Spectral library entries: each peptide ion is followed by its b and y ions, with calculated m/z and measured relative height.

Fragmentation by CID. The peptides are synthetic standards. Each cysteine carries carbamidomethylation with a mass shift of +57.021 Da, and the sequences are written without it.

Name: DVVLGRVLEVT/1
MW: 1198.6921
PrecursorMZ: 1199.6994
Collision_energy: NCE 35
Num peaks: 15
348.177 1 y3
427.255 1 b4
461.261 1 y4
484.277 1 b5
560.329 1 y5
640.378 7 b6
716.430 1 y6
739.446 2 b7
773.452 3 y7
852.530 6 b8
886.536 2 y8
981.573 70 b9
985.604 3 y9
1080.641 39 b10
1084.672 100 y10

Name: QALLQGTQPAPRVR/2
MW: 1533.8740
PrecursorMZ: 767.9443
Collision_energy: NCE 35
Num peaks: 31
274.187 7 y2
313.187 29 b3
412.248 5 y7²⁺
426.271 14 b4
430.288 6 y3
462.772 3 y8²⁺
491.283 19 y9²⁺
527.341 33 y4
554.330 9 b5
555.312 15 y10²⁺
598.378 10 y5
611.351 14 b6
611.854 23 y11²⁺
631.354 5 b12²⁺
668.396 44 y12²⁺
680.888 22 b13²⁺
695.431 100 y6
703.915 24 y13²⁺
712.399 12 b7
823.490 24 y7
840.457 13 b8
924.537 11 y8
937.510 2 b9
981.559 44 y9
1008.547 5 b10
1109.617 20 y10
1222.702 8 y11
1261.701 16 b12
1335.786 6 y12
1360.770 54 b13
1406.823 2 y13

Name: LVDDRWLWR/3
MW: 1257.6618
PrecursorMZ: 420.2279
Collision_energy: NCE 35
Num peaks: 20
175.119 1 y1
213.160 7 b2
237.645 1 y3²⁺
300.161 1 b5²⁺
328.187 1 b3
330.684 1 y4²⁺
361.198 1 y2
393.201 1 b6²⁺
408.735 1 y5²⁺
443.214 1 b4
449.743 1 b7²⁺
466.248 5 y6²⁺
474.282 1 y3
523.762 100 y7²⁺
542.782 1 b8²⁺
573.296 9 y8²⁺
599.315 1 b5
660.362 1 y4
785.394 1 b6
898.478 1 b7

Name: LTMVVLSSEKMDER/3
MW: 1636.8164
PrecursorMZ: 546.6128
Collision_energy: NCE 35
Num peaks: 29
175.119 1 y1
210.098 1 y3²⁺
215.139 10 b2
304.162 10 y2
339.666 1 y5²⁺
346.180 2 b3
404.187 1 y6²⁺
419.188 1 y3
445.248 4 b4
447.703 5 y7²⁺
491.219 5 y8²⁺
544.316 1 b5
544.805 1 b10²⁺
550.229 1 y4
597.295 20 y10²⁺
610.325 1 b11²⁺
646.829 24 y11²⁺
657.400 2 b6
667.838 5 b12²⁺
678.324 1 y5
712.350 100 y12²⁺
732.360 2 b13²⁺
744.432 2 b7
762.873 11 y13²⁺
807.367 1 y6
831.464 1 b8
894.399 1 y7
960.507 1 b9
1088.602 1 b10

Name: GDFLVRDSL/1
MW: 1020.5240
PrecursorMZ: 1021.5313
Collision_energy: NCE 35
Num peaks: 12
320.124 1 b3
334.161 1 y3
433.208 1 b4
490.262 1 y4
532.277 1 b5
589.330 1 y5
688.378 4 b6
702.414 1 y6
803.405 11 b7
849.483 100 y7
890.437 2 b8
964.510 1 y8

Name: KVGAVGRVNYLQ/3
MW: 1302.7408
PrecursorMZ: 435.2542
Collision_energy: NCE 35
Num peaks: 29
143.100 1 b3²⁺
147.076 44 y1
228.152 1 b5²⁺
228.171 1 b2
260.160 8 y2
285.192 1 b3
334.714 1 b7²⁺
356.229 1 b4
384.248 2 b8²⁺
423.224 6 y3
441.269 8 b9²⁺
455.298 1 b5
474.767 1 y8²⁺
510.285 1 y9²⁺
512.319 1 b6
522.801 58 b10²⁺
537.267 1 y4
538.796 1 y10²⁺
579.343 100 b11²⁺
588.330 9 y11²⁺
636.335 1 y5
668.420 1 b7
767.489 1 b8
792.436 1 y6
849.458 1 y7
881.532 1 b9
948.526 1 y8
1044.595 1 b10
1076.585 1 y10

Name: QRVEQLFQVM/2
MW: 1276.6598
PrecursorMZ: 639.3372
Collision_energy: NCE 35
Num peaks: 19
249.127 9 y2
285.167 1 b2
321.172 1 b5²⁺
377.185 7 y3
384.235 2 b3
451.248 5 b7²⁺
513.278 6 b4
515.277 52 b8²⁺
524.254 7 y4
564.812 100 b9²⁺
575.308 4 y9²⁺
754.421 12 b6
765.396 2 y6
894.439 1 y7
901.489 18 b7
993.507 1 y8
1029.548 19 b8
1128.616 2 b9
1149.609 1 y9

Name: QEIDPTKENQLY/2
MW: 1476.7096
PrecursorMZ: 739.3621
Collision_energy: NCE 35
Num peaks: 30
258.108 6 b2
295.165 13 y2
371.193 11 b3
397.706 1 y6²⁺
423.224 7 y3
448.230 4 y7²⁺
471.232 2 b8²⁺
486.219 21 b4
496.756 10 y8²⁺
528.254 5 b9²⁺
537.267 3 y4
554.269 5 y9²⁺
583.272 5 b5
592.283 19 b10²⁺
610.812 2 y10²⁺
648.825 100 b11²⁺
666.309 6 y5
675.333 1 y11²⁺
684.320 13 b6
794.404 8 y6
812.415 9 b7
895.452 1 y7
941.457 2 b8
992.505 44 y8
1055.500 4 b9
1107.532 19 y9
1183.559 11 b10
1220.616 9 y10
1296.643 1 b11
1349.658 1 y11

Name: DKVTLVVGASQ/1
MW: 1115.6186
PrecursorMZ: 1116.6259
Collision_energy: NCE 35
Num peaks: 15
343.198 2 b3
362.167 1 y4
444.245 1 b4
461.235 4 y5
557.329 9 b5
560.304 6 y6
656.398 41 b6
673.388 2 y7
755.466 74 b7
774.436 4 y8
812.488 19 b8
873.504 2 y9
883.525 100 b9
970.557 80 b10
1001.599 17 y10

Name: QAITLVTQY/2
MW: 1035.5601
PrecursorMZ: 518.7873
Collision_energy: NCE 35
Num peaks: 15
182.081 12 y1
200.103 1 b2
310.140 7 y2
313.187 2 b3
411.187 79 y3
414.235 3 b4
510.256 19 y4
527.319 4 b5
623.340 2 y5
626.387 100 b6
724.388 3 y6
727.435 6 b7
837.472 4 y7
855.493 20 b8
908.509 1 y8

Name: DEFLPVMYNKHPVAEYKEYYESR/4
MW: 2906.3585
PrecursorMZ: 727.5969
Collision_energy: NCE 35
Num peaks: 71
245.077 40 b2
262.151 14 y2
277.632 1 y4²⁺
325.491 1 y7³⁺
359.164 1 y5²⁺
391.194 7 y3
392.145 77 b3
423.685 1 y6²⁺
446.538 1 y10³⁺
479.561 2 y11³⁺
487.733 3 y7²⁺
491.239 1 b12³⁺
505.229 21 b4
511.912 12 y12³⁺
524.262 1 b13³⁺
554.257 13 y4
557.599 4 y13³⁺
569.264 46 y8²⁺
600.297 3 y14³⁺
602.282 68 b5
619.300 2 b10²⁺
633.786 9 y9²⁺
638.311 9 y15³⁺
669.304 15 y10²⁺
687.829 7 b11²⁺
692.666 10 y16³⁺
717.320 21 y5
718.838 13 y11²⁺
736.346 20 y17³⁺
736.356 20 b12²⁺
767.365 42 y12²⁺
769.369 23 y18³⁺
785.377 8 b19³⁺
785.890 8 b13²⁺
821.408 3 b14²⁺
832.391 4 b7
835.894 19 y13²⁺
839.414 100 y20³⁺
839.731 100 b20³⁺
846.363 29 y6
882.746 15 b21³⁺
885.930 50 b15²⁺
899.942 4 y14²⁺
911.756 4 b22³⁺
931.451 3 y22³⁺
956.963 11 y15²⁺
967.461 10 b16²⁺
974.458 6 y7
995.454 2 b8
1031.509 17 b17²⁺
1038.495 13 y16²⁺
1096.030 2 b18²⁺
1104.015 20 y17²⁺
1109.497 1 b9
1137.521 4 y8
1153.549 2 y18²⁺
1177.562 1 b19²⁺
1202.076 8 y19²⁺
1237.592 1 b10
1258.618 1 y20²⁺
1266.564 4 y9
1323.615 1 b21²⁺
1337.601 2 y10
1374.651 1 b11
1396.673 1 y22²⁺
1436.669 1 y11
1471.704 1 b12
1533.722 1 y12
1570.772 1 b13
1641.809 1 b14
1670.781 1 y13

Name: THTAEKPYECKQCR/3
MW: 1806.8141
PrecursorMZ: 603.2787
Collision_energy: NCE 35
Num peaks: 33
175.119 1 y1
206.103 1 b4²⁺
232.108 1 y3²⁺
239.114 23 b2
296.155 1 y4²⁺
335.150 2 y2
340.162 3 b3
376.171 8 y5²⁺
383.198 1 b7²⁺
411.199 1 b4
440.692 1 y6²⁺
463.208 5 y3
522.224 1 y7²⁺
529.251 1 b9²⁺
540.241 2 b5
570.750 8 y8²⁺
591.303 31 y4
609.266 1 b10²⁺
634.797 7 y9²⁺
668.336 2 b6
673.314 2 b11²⁺
699.319 6 y10²⁺
734.837 39 y11²⁺
737.343 1 b12²⁺
751.334 3 y5
785.361 100 y12²⁺
880.376 1 y6
928.452 1 b8
1043.440 1 y7
1057.495 1 b9
1140.492 4 y8
1217.526 1 b10
1268.587 1 y9